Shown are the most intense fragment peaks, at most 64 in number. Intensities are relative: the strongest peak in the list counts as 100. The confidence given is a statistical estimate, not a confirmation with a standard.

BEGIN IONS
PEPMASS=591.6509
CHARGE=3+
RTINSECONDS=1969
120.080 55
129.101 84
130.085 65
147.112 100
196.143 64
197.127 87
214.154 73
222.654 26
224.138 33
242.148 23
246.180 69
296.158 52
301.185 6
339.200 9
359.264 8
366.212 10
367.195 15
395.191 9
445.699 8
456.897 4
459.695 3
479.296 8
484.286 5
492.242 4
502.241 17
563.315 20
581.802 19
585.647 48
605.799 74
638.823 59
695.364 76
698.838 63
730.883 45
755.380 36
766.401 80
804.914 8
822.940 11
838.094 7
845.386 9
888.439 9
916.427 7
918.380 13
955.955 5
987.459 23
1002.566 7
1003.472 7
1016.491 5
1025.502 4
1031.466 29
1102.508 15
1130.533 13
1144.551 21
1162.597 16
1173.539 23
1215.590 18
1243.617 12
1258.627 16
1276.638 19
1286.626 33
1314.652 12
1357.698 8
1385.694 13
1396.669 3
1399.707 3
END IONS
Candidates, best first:
* QLAALNC[+57.0215]SVRDWIVK	high
Calculated monoisotopic mass: 1771.9403 Da | Cleavages seen: 10 of 14 | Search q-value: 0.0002 | Source protein: Nuclear pore complex protein Nup50 (NUP50, Q9UKX7) | Location: 159-173 | Neutral mass: 1771.931 Da
Assignments:
* 129.101 = y1-H2O
* 130.085 = y1-NH3
* 147.112 = y1
* 214.154 = a2
* 224.138 = b2-H2O
* 242.148 = b2
* 246.180 = y2
* 296.158 = b3-NH3
* 359.264 = y3
* 366.212 = b4-H2O
* 367.195 = b4-NH3
* 479.296 = b5-H2O
* 581.802 = y9++
* 585.647 = precursor-H2O+++
* 605.799 = b11-H2O++
* 638.823 = y10++
* 695.364 = y11++
* 698.838 = b12-H2O++
* 730.883 = y12++
* 755.380 = b13-H2O++
* 766.401 = y13++
* 804.914 = b14-H2O++
* 822.940 = y14++
* 1002.566 = y8
* 1162.597 = y9
* 1258.627 = y10-H2O
* 1276.638 = y10
* 1396.669 = b12-H2O

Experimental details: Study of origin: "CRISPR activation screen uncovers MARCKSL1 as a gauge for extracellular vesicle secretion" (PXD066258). Origin (species): Homo sapiens. The protease used was trypsin. How were the ions fragmented? By HCD.